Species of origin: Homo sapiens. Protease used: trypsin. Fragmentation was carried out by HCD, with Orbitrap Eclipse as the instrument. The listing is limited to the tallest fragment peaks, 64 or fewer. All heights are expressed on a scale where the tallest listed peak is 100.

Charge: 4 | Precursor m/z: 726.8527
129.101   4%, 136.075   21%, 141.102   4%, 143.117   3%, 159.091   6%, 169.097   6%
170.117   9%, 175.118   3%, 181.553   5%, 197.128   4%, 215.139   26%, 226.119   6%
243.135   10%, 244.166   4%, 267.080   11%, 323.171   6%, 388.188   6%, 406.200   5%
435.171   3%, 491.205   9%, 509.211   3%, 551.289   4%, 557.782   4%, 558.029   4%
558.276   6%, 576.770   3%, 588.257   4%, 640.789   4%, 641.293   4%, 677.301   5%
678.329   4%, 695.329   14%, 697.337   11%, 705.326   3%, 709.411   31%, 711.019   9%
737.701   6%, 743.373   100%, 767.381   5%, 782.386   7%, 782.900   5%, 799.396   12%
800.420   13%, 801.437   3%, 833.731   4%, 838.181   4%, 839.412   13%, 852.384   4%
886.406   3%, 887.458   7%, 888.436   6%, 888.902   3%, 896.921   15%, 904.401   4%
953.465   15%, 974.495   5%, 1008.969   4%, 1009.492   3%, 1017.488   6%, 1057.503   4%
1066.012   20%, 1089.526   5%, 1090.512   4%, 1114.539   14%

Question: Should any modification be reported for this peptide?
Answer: Negative.

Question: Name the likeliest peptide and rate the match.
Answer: EIYCPAPPQIDNGIIQGERDHYGYR
Reliability: 99%

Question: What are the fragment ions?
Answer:
ion	m/z
y1	175.12
y4	558.28
y5	695.33
y9++	576.77
y10++	640.79
y11++	697.34
y13++	782.39
y14++	839.41
y15++	896.92
y16++	953.47
y17++	1017.49
y18++	1066.01
y18+++	711.02
y19++	1114.54
y19+++	743.37
y21+++	799.40
y22+++	833.73
b2	243.14
b3	406.20
b4	509.21
b6	677.30
y17-NH3++	1008.97
y18-NH3++	1057.50
b3-H2O	388.19
b4-H2O	491.21
b5-H2O	588.26
a2	215.14
int. PA-CO	141.10
int. PA	169.10
int. PQ	226.12
int. YC	267.08
int. PPQ	323.17
int. YCPA	435.17
imm. Y	136.08
y10++ isotope	641.29